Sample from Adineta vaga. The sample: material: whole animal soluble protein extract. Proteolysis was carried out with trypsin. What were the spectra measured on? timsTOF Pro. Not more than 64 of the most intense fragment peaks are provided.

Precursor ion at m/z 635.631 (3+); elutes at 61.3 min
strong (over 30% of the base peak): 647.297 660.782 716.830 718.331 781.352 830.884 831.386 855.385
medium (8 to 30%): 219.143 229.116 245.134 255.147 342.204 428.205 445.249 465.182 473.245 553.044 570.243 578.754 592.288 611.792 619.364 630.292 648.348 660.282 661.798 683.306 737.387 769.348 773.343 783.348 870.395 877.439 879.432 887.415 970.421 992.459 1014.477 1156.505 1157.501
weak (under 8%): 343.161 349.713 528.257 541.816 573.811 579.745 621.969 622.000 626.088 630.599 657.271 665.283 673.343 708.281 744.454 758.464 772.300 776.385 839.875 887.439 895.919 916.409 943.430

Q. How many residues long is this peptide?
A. Residue count: 15.

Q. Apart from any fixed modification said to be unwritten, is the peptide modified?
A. Yes, this peptide has carbamidomethylation on C14.

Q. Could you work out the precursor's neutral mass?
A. A neutral mass of 1903.871 Da follows from (m/z − 1.00728) × 3.

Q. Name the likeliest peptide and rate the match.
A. MIVELYWDHAPNTC[Carbamidomethyl]R, 99%

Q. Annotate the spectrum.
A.
mz,ion
831.39,y13++ isotope
647.30,y5
830.88,y13++
718.33,y6
716.83,y11++
781.35,y12++
855.39,y7
660.78,y10++ isotope
660.28,y10++
245.13,b2
970.42,y8
578.75,y9++
342.20,IVE internal
473.25,b4
445.25,a4
465.18,YWD internal
428.21,y7++
570.24,y9-NH3++
1157.50,y9 isotope
887.42,y14++
1156.51,y9

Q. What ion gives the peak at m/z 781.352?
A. For m/z 781.352, the assignment is y12++: the last 12 residues (ELYWDHAPNTCR), charge 2+.